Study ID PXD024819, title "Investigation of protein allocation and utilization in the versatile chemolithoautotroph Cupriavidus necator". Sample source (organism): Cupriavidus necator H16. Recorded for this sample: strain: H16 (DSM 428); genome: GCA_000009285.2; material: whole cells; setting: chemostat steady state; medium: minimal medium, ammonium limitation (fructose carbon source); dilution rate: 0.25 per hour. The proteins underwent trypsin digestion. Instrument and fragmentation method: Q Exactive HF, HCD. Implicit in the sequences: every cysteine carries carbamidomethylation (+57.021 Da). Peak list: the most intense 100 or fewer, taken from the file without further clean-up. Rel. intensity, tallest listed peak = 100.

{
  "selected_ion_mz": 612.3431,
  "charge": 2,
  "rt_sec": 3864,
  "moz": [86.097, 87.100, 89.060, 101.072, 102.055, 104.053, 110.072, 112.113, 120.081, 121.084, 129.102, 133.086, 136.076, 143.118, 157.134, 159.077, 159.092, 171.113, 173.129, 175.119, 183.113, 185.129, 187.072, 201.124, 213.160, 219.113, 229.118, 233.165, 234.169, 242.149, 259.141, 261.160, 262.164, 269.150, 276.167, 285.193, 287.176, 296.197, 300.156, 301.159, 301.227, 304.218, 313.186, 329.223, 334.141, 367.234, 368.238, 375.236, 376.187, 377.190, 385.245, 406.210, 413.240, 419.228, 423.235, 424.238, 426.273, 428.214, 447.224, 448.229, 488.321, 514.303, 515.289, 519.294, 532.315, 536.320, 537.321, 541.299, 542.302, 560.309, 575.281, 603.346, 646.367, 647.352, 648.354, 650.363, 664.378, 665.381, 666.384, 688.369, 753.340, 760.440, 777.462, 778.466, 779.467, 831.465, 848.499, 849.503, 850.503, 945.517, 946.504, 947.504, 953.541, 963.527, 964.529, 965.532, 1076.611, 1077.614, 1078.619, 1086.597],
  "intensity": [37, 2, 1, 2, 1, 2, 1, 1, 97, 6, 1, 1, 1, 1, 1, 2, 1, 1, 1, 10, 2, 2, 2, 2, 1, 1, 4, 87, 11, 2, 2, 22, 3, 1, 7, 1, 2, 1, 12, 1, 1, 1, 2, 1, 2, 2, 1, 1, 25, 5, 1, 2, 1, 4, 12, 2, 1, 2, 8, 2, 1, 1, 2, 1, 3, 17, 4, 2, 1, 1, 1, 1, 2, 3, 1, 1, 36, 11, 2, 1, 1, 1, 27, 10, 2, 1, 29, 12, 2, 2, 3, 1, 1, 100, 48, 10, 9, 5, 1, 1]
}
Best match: FLDALQLFTR
Posterior probability: 99%
Mods: none
Calculated monoisotopic mass: 1222.6710 Da
Bond coverage: 9 of 9
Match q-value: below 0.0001
Protein match: Aminotransferase class I/II-fold pyridoxal phosphate-dependent enzyme (metY2, Q0JZ13)
Protein positions: 355-364
Taxon: Cupriavidus necator
Measured neutral mass: 1222.672 Da
Matched peaks:
  86.097 imm(L/I)
  87.100 imm(L/I) 13C
  101.072 imm(Q)
  120.081 imm(F)
  121.084 imm(F) 13C
  157.134 internal-AL-28
  159.077 internal-DA-28
  175.119 y1
  185.129 internal-AL
  187.072 internal-DA
  201.124 internal-LD-28
  229.118 internal-LD
  233.165 a2
  234.169 a2 13C
  242.149 internal-LQ
  259.141 y2-17
  261.160 b2
  262.164 b2 13C
  276.167 y2
  300.156 internal-LDA
  301.159 internal-LDA 13C
  313.186 internal-ALQ
  376.187 b3
  377.190 b3 13C
  406.210 y3-17
  413.240 internal-LDAL
  419.228 a4
  423.235 y3
  424.238 y3 13C
  426.273 internal-ALQL
  428.214 internal-DALQ
  447.224 b4
  448.229 b4 13C
  519.294 y4-17
  532.315 a5
  536.320 y4
  537.321 y4 13C
  560.309 b5
  646.367 y5-18
  647.352 y5-17
  648.354 y5-17 13C
  664.378 y5
  665.381 y5 13C
  666.384 y5 13C2
  688.369 b6
  760.440 y6-17
  777.462 y6
  778.466 y6 13C
  779.467 y6 13C2
  848.499 y7
  849.503 y7 13C
  850.503 y7 13C2
  945.517 y8-18
  946.504 y8-17
  947.504 y8-17 13C
  963.527 y8
  964.529 y8 13C
  965.532 y8 13C2
  1076.611 y9
  1077.614 y9 13C
  1078.619 y9 13C2